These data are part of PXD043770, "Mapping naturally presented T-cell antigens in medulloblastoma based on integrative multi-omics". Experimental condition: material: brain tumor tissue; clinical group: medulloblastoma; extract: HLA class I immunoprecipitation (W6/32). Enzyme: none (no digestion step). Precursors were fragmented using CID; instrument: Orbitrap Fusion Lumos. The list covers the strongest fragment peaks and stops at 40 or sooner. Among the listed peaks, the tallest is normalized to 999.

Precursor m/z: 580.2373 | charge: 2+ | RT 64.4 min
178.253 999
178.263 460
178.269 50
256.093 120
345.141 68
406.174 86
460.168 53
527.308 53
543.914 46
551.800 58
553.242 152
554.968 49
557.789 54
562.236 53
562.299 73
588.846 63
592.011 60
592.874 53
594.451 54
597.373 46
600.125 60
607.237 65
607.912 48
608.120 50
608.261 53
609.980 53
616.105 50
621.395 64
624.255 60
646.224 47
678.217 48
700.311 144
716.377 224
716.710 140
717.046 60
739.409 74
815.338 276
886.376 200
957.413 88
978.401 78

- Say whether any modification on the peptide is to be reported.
  Nope.

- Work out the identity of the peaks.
  256.093,b3-H2O
345.141,b4
406.174,y3
460.168,b5
553.242,y4
607.237,b6
700.311,y5
815.338,y6
886.376,y7
957.413,y8
978.401,b9

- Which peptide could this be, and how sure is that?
  DSAADFFSHY
Estimated confidence: 0.99
Alternatives: none

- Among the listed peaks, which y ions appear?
  y3, y4, y5, y6, y7 and y8.

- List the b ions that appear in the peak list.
  b4, b5, b6 and b9.

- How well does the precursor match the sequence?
  The expected m/z is 580.2382, making the error -1.5 ppm.

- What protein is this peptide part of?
  Centrosomal protein of 78 kDa (CEP78, Q5JTW2), residues 10 to 19.